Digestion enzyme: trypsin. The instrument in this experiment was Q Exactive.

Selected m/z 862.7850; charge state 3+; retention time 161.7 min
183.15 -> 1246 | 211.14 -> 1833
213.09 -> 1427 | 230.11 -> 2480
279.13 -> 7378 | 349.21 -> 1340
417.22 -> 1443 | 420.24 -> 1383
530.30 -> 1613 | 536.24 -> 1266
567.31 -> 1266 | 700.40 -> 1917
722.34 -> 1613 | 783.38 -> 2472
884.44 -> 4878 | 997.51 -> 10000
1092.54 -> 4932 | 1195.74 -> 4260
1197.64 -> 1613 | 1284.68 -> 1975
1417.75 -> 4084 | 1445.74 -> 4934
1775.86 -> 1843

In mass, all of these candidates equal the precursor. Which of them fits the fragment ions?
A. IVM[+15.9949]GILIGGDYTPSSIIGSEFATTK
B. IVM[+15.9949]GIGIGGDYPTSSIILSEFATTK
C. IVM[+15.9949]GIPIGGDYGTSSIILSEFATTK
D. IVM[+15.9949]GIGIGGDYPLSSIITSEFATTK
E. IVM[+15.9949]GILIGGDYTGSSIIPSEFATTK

IVM[+15.9949]GIGIGGDYPLSSIITSEFATTK, labeled D. Matched b and y ions per candidate: 6 for A, 8 for B, 6 for C, 12 for D and 6 for E.

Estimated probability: 99%
Annotation: internal PL-CO at 183.15 | internal PL at 211.14 | y_3 at 349.21 | b_4 at 417.22 | y_4 at 420.24 | b_5 at 530.30 | y_5 at 567.31 | b_7 at 700.40 | y_7 at 783.38 | y_8 at 884.44 | y_9 at 997.51 | b_11 at 1092.54 | y_11 at 1197.64 | y_12 at 1284.68